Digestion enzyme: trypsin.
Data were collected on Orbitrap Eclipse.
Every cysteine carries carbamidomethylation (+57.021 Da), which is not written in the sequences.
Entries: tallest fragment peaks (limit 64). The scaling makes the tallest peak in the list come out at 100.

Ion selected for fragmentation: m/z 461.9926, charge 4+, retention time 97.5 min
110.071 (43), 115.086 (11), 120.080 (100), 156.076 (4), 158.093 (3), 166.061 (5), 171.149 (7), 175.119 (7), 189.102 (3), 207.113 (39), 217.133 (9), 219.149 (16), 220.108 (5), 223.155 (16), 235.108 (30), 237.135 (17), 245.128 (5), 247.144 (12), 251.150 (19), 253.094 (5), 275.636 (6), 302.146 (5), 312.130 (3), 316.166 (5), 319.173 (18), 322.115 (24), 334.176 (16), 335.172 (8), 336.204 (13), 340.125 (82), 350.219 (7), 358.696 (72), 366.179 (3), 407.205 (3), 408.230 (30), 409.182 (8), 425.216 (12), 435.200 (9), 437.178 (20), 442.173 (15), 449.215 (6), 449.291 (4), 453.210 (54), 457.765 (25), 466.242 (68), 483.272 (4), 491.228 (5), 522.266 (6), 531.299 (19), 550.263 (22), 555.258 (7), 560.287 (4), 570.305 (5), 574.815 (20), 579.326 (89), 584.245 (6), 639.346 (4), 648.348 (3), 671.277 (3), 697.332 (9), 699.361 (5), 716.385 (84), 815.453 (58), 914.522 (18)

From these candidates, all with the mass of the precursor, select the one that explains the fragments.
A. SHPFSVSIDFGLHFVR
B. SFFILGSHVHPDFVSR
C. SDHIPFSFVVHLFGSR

The answer is C. b and y ions that find a matching peak: 2 for A, 2 for B and 18 for C.

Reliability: near certain, 99%
Peaks accounted for:
  175.119 y1
  319.173 y3
  466.242 y4
  579.326 y5
  716.385 y6
  358.696 y6++
  815.453 y7
  408.230 y7++
  914.522 y8
  457.765 y8++
  531.299 y9++
  574.815 y10++
  648.348 y11++
  340.125 b3
  453.210 b4
  550.263 b5
  275.636 b5++
  697.332 b6
  158.093 y1-NH3
  245.128 y2-NH3
  302.146 y3-NH3
  449.215 y4-NH3
  699.361 y6-NH3
  639.346 y11-H2O++
  322.115 b3-H2O
  435.200 b4-H2O
  312.130 a3
  425.216 a4
  522.266 a5
  207.113 FS-CO internal
  219.149 FV-CO internal
  223.155 HI-CO internal
  235.108 FS internal
  237.135 VH internal
  247.144 FV internal
  251.150 HI internal
  253.094 DH internal
  316.166 SFV-H2O internal
  334.176 SFV internal
  336.204 VVH internal
  350.219 VHL internal
  366.179 DHI internal
  449.291 VVHL internal
  483.272 FVVH internal
  110.071 immonium H
  120.080 immonium F